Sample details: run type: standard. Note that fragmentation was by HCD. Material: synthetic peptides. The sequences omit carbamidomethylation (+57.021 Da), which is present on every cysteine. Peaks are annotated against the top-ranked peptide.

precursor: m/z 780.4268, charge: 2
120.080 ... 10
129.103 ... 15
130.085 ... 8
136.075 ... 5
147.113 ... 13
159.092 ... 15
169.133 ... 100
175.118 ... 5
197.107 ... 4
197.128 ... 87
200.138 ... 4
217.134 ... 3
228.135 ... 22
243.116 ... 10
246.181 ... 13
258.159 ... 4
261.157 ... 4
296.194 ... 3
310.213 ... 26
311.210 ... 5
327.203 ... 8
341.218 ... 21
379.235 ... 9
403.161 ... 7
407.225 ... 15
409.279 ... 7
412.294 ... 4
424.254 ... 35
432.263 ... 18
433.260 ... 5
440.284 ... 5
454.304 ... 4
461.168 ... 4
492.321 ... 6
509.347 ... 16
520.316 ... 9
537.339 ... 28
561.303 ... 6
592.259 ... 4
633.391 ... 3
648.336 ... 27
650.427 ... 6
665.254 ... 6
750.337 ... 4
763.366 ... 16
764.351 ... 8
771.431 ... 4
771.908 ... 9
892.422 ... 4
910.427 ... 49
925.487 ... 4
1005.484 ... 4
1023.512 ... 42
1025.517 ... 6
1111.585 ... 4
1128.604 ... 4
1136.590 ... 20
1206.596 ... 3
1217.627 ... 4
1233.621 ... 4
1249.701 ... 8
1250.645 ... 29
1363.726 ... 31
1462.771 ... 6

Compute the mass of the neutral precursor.
1558.839 Da, found by subtracting 1.00728 from the m/z and multiplying the difference by 2.

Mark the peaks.
120.080 [Imm-F]; 129.103 [y1-18]; 130.085 [y1-17]; 147.113 [y1]; 159.092 [Imm-W]; 169.133 [a2]; 197.128 [b2]; 200.138 [int(LN-28)]; 228.135 [int(LN)]; 246.181 [y2]; 261.157 [int(IF)]; 310.213 [b3]; 327.203 [int(VLN)]; 341.218 [int(LNL)]; 403.161 [int(SEW)]; 407.225 [b4-17]; 424.254 [b4]; 432.263 [y3]; 440.284 [int(VLNL)]; 454.304 [int(LNLI)]; 509.347 [a5]; 520.316 [b5-17]; 537.339 [b5]; 561.303 [y4]; 633.391 [b6-17]; 648.336 [y5]; 650.427 [b6]; 763.366 [y6]; 771.431 [precursor-18^2]; 771.908 [precursor-17^2]; 892.422 [y7-18]; 910.427 [y7]; 1023.512 [y8]; 1128.604 [b10]; 1136.590 [y9]; 1233.621 [y10-17]; 1250.645 [y10]; 1363.726 [y11]; 1462.771 [y12]

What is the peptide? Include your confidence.
PVLNLIFDSEWVK
Conf.: secure

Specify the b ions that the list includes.
b2, b3, b4, b5, b6 and b10.

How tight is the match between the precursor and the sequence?
Since the calculated m/z is 780.4270, the error works out to -0.3 ppm.

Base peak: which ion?
m/z 169.133 is labelled a2, which refers to the first 2 residues (PV), charge 1+, minus CO.